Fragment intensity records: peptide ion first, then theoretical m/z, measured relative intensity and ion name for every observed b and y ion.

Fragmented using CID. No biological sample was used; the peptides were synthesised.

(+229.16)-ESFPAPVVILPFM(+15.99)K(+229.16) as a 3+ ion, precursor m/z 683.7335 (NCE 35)
(335.693 10) = y3++
(376.276 70) = y1
(384.220 260) = y4++
(440.762 140) = y5++
(497.304 40) = y6++
(523.311 40) = y2
(546.838 30) = y7++
(593.313 40) = b3
(644.899 30) = y9++
(670.380 30) = y3
(761.403 40) = b5
(767.432 1000) = y4
(880.516 120) = y5
(957.524 20) = b7
(993.600 30) = y6
(1056.593 60) = b8
(1169.677 60) = b9
(1282.761 80) = b10

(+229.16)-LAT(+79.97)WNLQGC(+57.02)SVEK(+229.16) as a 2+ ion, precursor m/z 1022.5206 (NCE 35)
(343.254 120) = b1
(376.276 230) = y1
(414.291 150) = b2
(505.318 180) = y2
(595.305 40) = b3
(604.387 70) = y3
(691.419 170) = y4
(781.385 20) = b4
(815.879 40) = y11++
(851.449 120) = y5
(895.428 200) = b5
(908.471 620) = y6
(1008.512 110) = b6
(1036.529 200) = y7
(1136.570 210) = b7
(1149.614 270) = y8
(1193.592 40) = b8
(1263.656 490) = y9
(1353.622 30) = b9
(1449.736 1000) = y10
(1539.723 10) = b11
(1630.750 40) = y11
(1668.765 120) = b12
(1701.787 40) = y12

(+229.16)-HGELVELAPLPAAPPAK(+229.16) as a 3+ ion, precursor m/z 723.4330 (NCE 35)
(272.686 30) = y3++
(321.213 210) = y4++
(333.692 10) = b4++
(376.276 20) = y1
(440.776 280) = y7++
(447.313 120) = y2
(504.290 240) = b7++
(539.808 350) = b8++
(544.366 70) = y3
(545.845 290) = y9++
(581.363 30) = y10++
(588.335 170) = b9++
(641.418 790) = y4
(644.877 430) = b10++
(666.377 10) = b4
(693.403 30) = b11++
(712.456 50) = y5
(728.922 80) = b12++
(764.440 1000) = b13++
(765.446 130) = b5
(783.493 10) = y6
(812.967 20) = b14++
(880.545 340) = y7
(894.488 20) = b6
(1007.572 40) = b7
(1078.609 300) = b8
(1090.682 130) = y9
(1288.746 120) = b10
(1527.873 40) = b13

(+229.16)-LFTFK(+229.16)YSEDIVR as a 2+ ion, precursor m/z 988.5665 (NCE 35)
(343.254 180) = b1
(359.690 30) = y6++
(387.271 530) = y3
(490.323 140) = b2
(502.298 150) = y4
(591.370 90) = b3
(619.851 210) = y8++
(629.884 80) = b6++
(631.341 40) = y5
(673.400 50) = b7++
(693.385 30) = y9++
(718.373 60) = y6
(738.439 110) = b4
(743.909 250) = y10++
(795.434 680) = b9++
(817.443 350) = y11++
(851.976 290) = b10++
(881.436 290) = y7
(901.511 590) = b11++
(1095.697 170) = b5
(1238.694 190) = y8
(1258.760 100) = b6
(1345.792 60) = b7
(1385.763 210) = y9
(1474.835 250) = b8
(1486.810 200) = y10
(1589.862 1000) = b9
(1633.879 310) = y11
(1702.946 170) = b10
(1802.014 320) = b11

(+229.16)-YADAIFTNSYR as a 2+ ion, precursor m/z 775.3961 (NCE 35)
(338.182 20) = y2
(393.234 160) = b1
(394.190 20) = y6++
(425.214 20) = y3
(464.271 110) = b2
(486.251 40) = y8++
(539.257 30) = y4
(579.298 970) = b3
(640.305 60) = y5
(650.335 230) = b4
(763.419 270) = b5
(787.373 130) = y6
(900.457 90) = y7
(910.487 180) = b6
(971.495 1000) = y8
(1011.535 70) = b7
(1086.521 140) = y9
(1125.578 60) = b8
(1157.559 220) = y10
(1212.610 50) = b9
(1375.673 60) = b10

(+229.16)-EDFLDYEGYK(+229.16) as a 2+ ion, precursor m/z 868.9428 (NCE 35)
(359.213 80) = b1
(376.276 240) = y1
(474.240 470) = b2
(502.250 10) = y6++
(539.339 70) = y2
(596.361 410) = y3
(621.308 120) = b3
(725.403 120) = y4
(734.392 140) = b4
(849.419 1000) = b5
(888.466 810) = y5
(1003.493 170) = y6
(1012.482 80) = b6
(1116.578 80) = y7
(1141.525 240) = b7
(1198.547 40) = b8
(1263.646 300) = y8
(1361.610 120) = b9
(1378.673 90) = y9

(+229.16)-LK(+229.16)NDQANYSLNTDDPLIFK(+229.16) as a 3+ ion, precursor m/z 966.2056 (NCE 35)
(343.254 40) = b1
(376.276 140) = y1
(423.786 10) = y5++
(465.295 310) = b4++
(523.344 320) = y2
(529.324 20) = b5++
(636.428 160) = y3
(700.512 30) = b2
(746.416 20) = y11++
(746.912 210) = b9++
(749.512 70) = y4
(814.555 80) = b3
(827.948 20) = y12++
(846.565 1000) = y5
(910.999 130) = b12++
(920.488 40) = y14++
(929.582 170) = b4
(968.512 40) = b13++
(984.517 30) = y15++
(1026.026 730) = b14++
(1057.641 40) = b5
(1074.552 40) = b15++
(1076.619 140) = y7
(1099.052 20) = y17++
(1128.678 50) = b6
(1131.094 230) = b16++
(1177.667 130) = y8
(1187.636 170) = b17++
(1242.721 60) = b7
(1261.171 90) = b18++
(1277.681 30) = y18++
(1291.710 170) = y9
(1404.794 60) = y10
(1405.784 80) = b8
(1491.826 70) = y11
(1492.816 70) = b9
(1605.900 40) = b10
(1654.889 20) = y12
(1936.018 10) = b13
(1968.028 30) = y15

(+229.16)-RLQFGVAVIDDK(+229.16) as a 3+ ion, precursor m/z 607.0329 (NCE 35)
(360.210 20) = y4++
(376.276 400) = y1
(387.745 10) = b4++
(416.256 50) = b5++
(465.790 210) = b6++
(491.303 400) = y2
(501.308 710) = b7++
(550.843 1000) = b8++
(664.898 290) = b10++
(719.414 330) = y4
(722.411 190) = b11++
(818.482 90) = y5
(831.504 160) = b5
(889.519 60) = y6
(930.572 40) = b6
(1001.609 90) = b7
(1100.678 80) = b8

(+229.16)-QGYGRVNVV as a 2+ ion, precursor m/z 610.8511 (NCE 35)
(217.155 20) = y2
(331.198 60) = y3
(358.229 420) = b1
(396.222 400) = b5++
(415.250 90) = b2
(430.266 10) = y4
(432.240 20) = y8++
(445.756 70) = b6++
(502.777 1000) = b7++
(552.312 770) = b8++
(578.314 540) = b3
(586.367 20) = y5
(635.335 130) = b4
(643.389 160) = y6
(791.436 30) = b5
(806.452 120) = y7
(863.473 810) = y8
(890.505 30) = b6
(1004.547 50) = b7

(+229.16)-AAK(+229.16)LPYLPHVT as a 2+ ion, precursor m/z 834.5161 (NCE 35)
(356.193 20) = y3
(453.246 160) = y4
(551.855 100) = b6++
(566.330 20) = y5
(608.397 350) = b7++
(656.923 50) = b8++
(725.453 1000) = b9++
(729.393 90) = y6
(774.987 640) = b10++
(842.586 120) = b4
(939.530 30) = y8
(1102.703 100) = b6
(1215.786 560) = b7
(1296.788 10) = y9

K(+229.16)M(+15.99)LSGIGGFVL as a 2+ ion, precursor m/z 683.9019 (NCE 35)
(231.170 30) = y2
(378.239 10) = y3
(381.723 30) = b5++
(435.260 10) = y4
(438.265 80) = b6++
(466.775 10) = b7++
(492.282 40) = y5
(495.286 130) = b8++
(505.301 50) = b2
(568.820 460) = b9++
(605.366 190) = y6
(618.385 1000) = b3
(662.387 170) = y7
(705.417 70) = b4
(749.419 20) = y8
(762.438 30) = b5
(862.503 20) = y9
(875.522 220) = b6
(932.544 60) = b7
(989.565 50) = b8
(1136.634 70) = b9

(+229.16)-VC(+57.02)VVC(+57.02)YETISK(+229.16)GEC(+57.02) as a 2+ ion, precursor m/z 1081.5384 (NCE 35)
(329.239 90) = b1
(489.269 260) = b2
(588.338 300) = b3
(687.406 300) = b4
(722.370 160) = y4
(809.402 640) = y5
(847.437 210) = b5
(899.486 420) = b11++
(922.487 160) = y6
(927.997 230) = b12++
(992.518 1000) = b13++
(1010.500 150) = b6
(1023.534 340) = y7
(1139.543 300) = b7
(1152.577 180) = y8
(1240.590 190) = b8
(1315.640 220) = y9
(1353.674 150) = b9
(1440.706 110) = b10
(1475.671 390) = y10
(1574.739 240) = y11
(1673.808 70) = y12
(1833.838 170) = y13